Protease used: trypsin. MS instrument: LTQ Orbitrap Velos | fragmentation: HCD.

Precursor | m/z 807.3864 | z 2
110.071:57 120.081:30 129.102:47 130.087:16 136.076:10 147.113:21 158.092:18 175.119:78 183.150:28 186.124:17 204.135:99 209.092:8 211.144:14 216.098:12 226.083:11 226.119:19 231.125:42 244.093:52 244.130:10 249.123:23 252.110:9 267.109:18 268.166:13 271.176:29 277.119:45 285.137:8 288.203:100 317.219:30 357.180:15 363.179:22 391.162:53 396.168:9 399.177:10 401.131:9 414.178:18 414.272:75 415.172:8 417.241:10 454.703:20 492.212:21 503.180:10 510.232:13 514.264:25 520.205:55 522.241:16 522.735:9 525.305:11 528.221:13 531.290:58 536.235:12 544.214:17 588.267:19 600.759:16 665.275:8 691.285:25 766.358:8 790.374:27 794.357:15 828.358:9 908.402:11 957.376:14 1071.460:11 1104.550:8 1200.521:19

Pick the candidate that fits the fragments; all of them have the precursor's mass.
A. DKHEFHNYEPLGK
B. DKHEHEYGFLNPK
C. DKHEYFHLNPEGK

A fits best. Compare the matched b and y ions: 14 for A, 4 for B and 5 for C.

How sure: 99%
Fragment matches: immonium H (110.071); immonium F (120.081); y1-H2O (129.102); y1-NH3 (130.087); immonium Y (136.076); y1 (147.113); y2-H2O (186.124); y2 (204.135); b2-H2O (226.119); b2 (244.130); int. PLG (268.166); y3 (317.219); b3-H2O (363.179); int. HEF-H2O (396.168); int. FHN (399.177); int. HEF (414.178); y4 (414.272); int. HNY (415.172); b7++ (454.703); b4 (510.232); y5-H2O (525.305); int. EFHN (528.221); b8++ (536.235); int. HNYE (544.214); b9++ (600.759); b6 (794.357); b7 (908.402); b8 (1071.460); y9 (1104.550); b9 (1200.521)